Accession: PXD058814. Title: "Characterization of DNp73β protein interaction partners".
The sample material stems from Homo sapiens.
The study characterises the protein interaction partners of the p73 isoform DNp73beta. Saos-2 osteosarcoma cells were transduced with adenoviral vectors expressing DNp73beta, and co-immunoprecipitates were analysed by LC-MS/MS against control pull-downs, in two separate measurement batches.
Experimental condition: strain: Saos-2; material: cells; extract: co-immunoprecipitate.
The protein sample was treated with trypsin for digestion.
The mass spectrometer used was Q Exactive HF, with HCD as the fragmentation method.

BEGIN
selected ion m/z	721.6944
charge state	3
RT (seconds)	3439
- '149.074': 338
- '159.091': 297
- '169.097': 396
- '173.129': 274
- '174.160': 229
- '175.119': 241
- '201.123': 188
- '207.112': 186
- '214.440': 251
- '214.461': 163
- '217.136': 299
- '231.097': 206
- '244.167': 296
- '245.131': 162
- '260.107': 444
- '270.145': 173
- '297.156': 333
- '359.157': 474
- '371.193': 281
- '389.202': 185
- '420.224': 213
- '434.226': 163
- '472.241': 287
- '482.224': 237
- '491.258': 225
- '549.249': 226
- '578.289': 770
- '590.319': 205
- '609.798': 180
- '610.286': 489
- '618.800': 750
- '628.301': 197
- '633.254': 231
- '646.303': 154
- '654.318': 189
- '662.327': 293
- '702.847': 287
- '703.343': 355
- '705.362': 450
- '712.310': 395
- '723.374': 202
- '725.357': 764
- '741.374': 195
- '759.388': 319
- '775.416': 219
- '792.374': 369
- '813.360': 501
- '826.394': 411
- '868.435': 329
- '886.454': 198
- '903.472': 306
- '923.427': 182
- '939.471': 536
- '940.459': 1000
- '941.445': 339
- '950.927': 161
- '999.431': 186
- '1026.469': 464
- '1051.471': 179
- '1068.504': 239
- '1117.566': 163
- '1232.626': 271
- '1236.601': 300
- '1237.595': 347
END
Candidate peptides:
1) SSITEQIPAPAQNTFSASSAR (prob. 99%)
PTMs: none
Calculated monoisotopic mass: 2162.0604 Da
Precursor mass error: +0.5 ppm
Backbone bonds with an ion: 13 of 20
Fragment matches: y1 (175.119); b3-H2O (270.145); PAQ internal (297.156); TEQ internal (359.157); b4-H2O (371.193); b4 (389.202); y4 (420.224); ITEQ internal (472.241); y5 (491.258); y6 (578.289); y12-H2O²⁺ (609.798); y12-NH3²⁺ (610.286); y12²⁺ (618.800); b6-H2O (628.301); b6 (646.303); y13²⁺ (654.318); y14²⁺ (702.847); y14²⁺ M+1 (703.343); y7 (725.357); b7-H2O (741.374); b7 (759.388); y8 (826.394); y9-NH3 (923.427); y9 (940.459); y10-NH3 (1051.471); y10 (1068.504); y12 (1236.601); y12 M+1 (1237.595)